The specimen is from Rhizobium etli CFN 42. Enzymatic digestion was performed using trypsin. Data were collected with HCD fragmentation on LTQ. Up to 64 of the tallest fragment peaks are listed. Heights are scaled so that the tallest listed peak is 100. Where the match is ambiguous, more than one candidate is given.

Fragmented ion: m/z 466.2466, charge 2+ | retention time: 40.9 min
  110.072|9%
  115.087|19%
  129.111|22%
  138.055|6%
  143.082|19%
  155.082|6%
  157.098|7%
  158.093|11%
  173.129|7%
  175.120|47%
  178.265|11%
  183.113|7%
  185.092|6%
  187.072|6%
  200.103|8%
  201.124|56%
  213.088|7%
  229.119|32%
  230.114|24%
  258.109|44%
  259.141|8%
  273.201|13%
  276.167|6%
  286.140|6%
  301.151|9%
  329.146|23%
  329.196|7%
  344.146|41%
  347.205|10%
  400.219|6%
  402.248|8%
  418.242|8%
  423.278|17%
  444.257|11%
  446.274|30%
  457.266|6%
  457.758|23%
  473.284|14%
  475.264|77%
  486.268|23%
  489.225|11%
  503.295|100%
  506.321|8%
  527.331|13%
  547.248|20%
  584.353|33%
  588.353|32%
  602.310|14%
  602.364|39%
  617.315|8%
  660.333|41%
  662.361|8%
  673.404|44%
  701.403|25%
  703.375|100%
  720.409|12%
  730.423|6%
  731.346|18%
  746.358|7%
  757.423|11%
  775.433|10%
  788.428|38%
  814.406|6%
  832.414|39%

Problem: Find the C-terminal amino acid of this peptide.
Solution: R, that is, arginine.

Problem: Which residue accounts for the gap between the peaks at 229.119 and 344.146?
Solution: It works out to 115.027, which fits aspartate (D) (residue mass 115.027).

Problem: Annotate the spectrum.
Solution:
175.12,y1
276.17,y2
347.21,y3
418.24,y4
475.26,y5
588.35,y6
703.38,y7
832.41,y8
229.12,b2
344.15,b3
158.09,y1-NH3
259.14,y2-NH3
329.20,y3-H2O
814.41,y8-H2O
201.12,a2
200.10,int GAA
286.14,int DIG
301.15,int GAAT

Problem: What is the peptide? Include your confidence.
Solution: VEDIGAATR [0.99]
Probably co-isolated: AADAVGAVTR (2+), giving b2 143.08, b3 258.11, b4 329.15, y4 446.27, y5 503.30, y6 602.36, y7 673.40, y8 788.43